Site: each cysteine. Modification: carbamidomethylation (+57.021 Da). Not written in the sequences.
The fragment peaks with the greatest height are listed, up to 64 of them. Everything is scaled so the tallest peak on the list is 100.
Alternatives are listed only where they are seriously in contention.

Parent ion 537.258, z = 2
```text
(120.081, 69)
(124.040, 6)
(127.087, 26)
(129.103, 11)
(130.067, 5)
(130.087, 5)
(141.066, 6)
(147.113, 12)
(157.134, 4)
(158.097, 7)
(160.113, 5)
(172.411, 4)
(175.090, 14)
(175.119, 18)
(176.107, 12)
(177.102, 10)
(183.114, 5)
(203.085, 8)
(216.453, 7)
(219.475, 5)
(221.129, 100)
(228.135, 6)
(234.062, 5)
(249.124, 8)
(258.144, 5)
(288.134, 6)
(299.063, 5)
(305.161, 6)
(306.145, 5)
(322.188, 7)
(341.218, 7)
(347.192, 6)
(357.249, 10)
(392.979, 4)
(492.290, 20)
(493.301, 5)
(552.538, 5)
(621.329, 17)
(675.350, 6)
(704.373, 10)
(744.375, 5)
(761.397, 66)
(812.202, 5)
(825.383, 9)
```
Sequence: TFGM[Oxidation]EGLFR
How sure: very high
Mods: oxidation on M4; Chemical formula: C48H72N12O14S; Protein match: Pyruvate dehydrogenase E1 component (aceE, B4F0Y8); Organism: Proteus mirabilis; Residues whose order the peaks leave open: T1-F2, G6-L7
Annotation:
```text
(120.081, 69) (Imm-F)
(124.040, 6) (n/a)
(127.087, 26) (n/a)
(129.103, 11) (n/a)
(130.067, 5) (n/a)
(130.087, 5) (n/a)
(141.066, 6) (n/a)
(147.113, 12) (n/a)
(157.134, 4) (n/a)
(158.097, 7) (n/a)
(160.113, 5) (n/a)
(172.411, 4) (n/a)
(175.090, 14) (n/a)
(175.119, 18) (y1)
(176.107, 12) (n/a)
(177.102, 10) (n/a)
(183.114, 5) (n/a)
(203.085, 8) (n/a)
(216.453, 7) (n/a)
(219.475, 5) (n/a)
(221.129, 100) (a2)
(228.135, 6) (n/a)
(234.062, 5) (n/a)
(249.124, 8) (b2)
(258.144, 5) (n/a)
(288.134, 6) (b3-H2O)
(299.063, 5) (n/a)
(305.161, 6) (y2-NH3)
(306.145, 5) (b3)
(322.188, 7) (y2)
(341.218, 7) (n/a)
(347.192, 6) (n/a)
(357.249, 10) (n/a)
(392.979, 4) (n/a)
(492.290, 20) (y4)
(493.301, 5) (n/a)
(552.538, 5) (n/a)
(621.329, 17) (y5)
(675.350, 6) (n/a)
(704.373, 10) (y6-CH4SO)
(744.375, 5) (n/a)
(761.397, 66) (y7-CH4SO)
(812.202, 5) (n/a)
(825.383, 9) (y7)
```

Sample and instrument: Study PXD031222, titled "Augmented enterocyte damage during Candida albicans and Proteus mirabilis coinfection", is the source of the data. The study covers Candida albicans and Proteus mirabilis HI4320. Sample conditions: strain: HI4320; medium: KBM cell culture medium; treatment: none (unconditioned medium); time: 5 h. The peptides come from proteins digested with trypsin. The spectra were recorded on Q Exactive HF.